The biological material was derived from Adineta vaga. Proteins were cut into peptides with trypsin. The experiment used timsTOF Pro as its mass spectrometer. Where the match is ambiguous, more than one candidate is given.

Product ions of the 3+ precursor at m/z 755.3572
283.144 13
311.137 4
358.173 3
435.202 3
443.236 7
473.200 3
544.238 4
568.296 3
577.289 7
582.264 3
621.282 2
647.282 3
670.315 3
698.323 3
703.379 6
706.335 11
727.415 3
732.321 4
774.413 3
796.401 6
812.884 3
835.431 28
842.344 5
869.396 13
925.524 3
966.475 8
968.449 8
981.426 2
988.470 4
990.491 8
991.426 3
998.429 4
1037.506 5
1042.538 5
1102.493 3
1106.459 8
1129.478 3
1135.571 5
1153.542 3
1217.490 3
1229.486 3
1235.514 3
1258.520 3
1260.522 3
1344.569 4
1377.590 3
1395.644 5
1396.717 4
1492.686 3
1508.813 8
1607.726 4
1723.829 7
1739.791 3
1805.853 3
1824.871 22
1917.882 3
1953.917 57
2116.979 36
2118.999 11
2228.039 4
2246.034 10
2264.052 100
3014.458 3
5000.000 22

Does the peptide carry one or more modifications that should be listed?
Modified: yes (carbamidomethylation on C15).

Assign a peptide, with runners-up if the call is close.
FYETVRPIEMEYENC[Carbamidomethyl]KR 0.99

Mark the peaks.
577.29 [y4], 706.34 [y5], 869.40 [y6], 435.20 [y6^2], 998.43 [y7], 1129.48 [y8], 1258.52 [y9], 812.88 [y12^2], 1723.83 [y13], 1824.87 [y14], 1953.92 [y15], 2116.98 [y16], 311.14 [b2], 796.40 [b6], 1135.57 [b9], 568.30 [b9^2], 981.43 [b15^2], 1607.73 [y12-17], 968.45 [y15-18^2], 283.14 [a2], 2264.05 [p]

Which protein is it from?
Progesterone-induced-blocking factor 1 (EDS130_LOCUS16313, A0A814FIN1, Adineta ricciae), residues 144 to 160 (not unique: other genes encoding it, 1).

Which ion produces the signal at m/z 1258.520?
m/z 1258.520 = y9; the last 9 residues (EMEYENCKR), charge 1+.

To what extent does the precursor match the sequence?
The calculated m/z comes out at 755.3540, for an error of +4.2 ppm.

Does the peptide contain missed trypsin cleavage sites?
Yes, 1; the enzyme did not cut after K16.